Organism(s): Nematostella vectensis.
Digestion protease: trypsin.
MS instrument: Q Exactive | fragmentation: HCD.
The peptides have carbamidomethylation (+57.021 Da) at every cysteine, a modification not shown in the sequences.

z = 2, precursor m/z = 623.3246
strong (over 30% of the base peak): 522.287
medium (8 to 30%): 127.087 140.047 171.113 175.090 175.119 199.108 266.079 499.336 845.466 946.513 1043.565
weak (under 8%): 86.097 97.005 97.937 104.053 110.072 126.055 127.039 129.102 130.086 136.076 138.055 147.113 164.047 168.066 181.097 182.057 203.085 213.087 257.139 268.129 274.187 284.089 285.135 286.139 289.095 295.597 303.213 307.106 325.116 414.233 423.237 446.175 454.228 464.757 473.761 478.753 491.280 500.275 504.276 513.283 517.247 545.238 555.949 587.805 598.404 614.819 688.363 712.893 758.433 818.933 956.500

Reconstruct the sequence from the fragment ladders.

A precursor at m/z 623.3246 with charge 2+ means a neutral mass of 1244.635 Da.

We read the y series from the C-terminus, starting from water plus a proton (19.018):
y1 175.119: +156.101 = R
y2 303.213: +128.094 = K
y4 499.336: +196.123 = a gap, perhaps P + V
y5 598.404: +99.068 = V
y6 758.433: +160.029 = C(+57.02)
y7 845.466: +87.033 = S
y8 946.513: +101.047 = T
y9 1043.565: +97.052 = P
MH+ minus the last y ion: 202.08 = a gap, perhaps A + M, or D + S, or T + T

Result: (202.08 Da)PTSCV(196.123 Da)KR, incomplete where a mass is shown.

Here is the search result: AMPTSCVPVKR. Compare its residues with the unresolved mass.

AM weighs 202.078, for the gap of 202.08.
PV weighs 196.121, for the gap of 196.123.
Peptide mass: 1244.637 Da (calculated).

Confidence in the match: almost certain
Annotated peaks:
104.053,imm. M
171.113,internal-PT-CO
175.090,a(2)
175.119,y(1)
181.097,internal-PT-H2O
199.108,internal-PT
203.085,b(2)
268.129,internal-PTS-H2O
286.139,internal-PTS
303.213,y(2)
414.233,y(7)-H2O^2+
423.237,y(7)^2+
464.757,y(8)-H2O^2+
473.761,y(8)^2+
499.336,y(4)
513.283,y(9)-H2O^2+
522.287,y(9)^2+
545.238,internal-PTSCV
587.805,y(10)^2+
598.404,y(5)
758.433,y(6)
845.466,y(7)
946.513,y(8)
1043.565,y(9)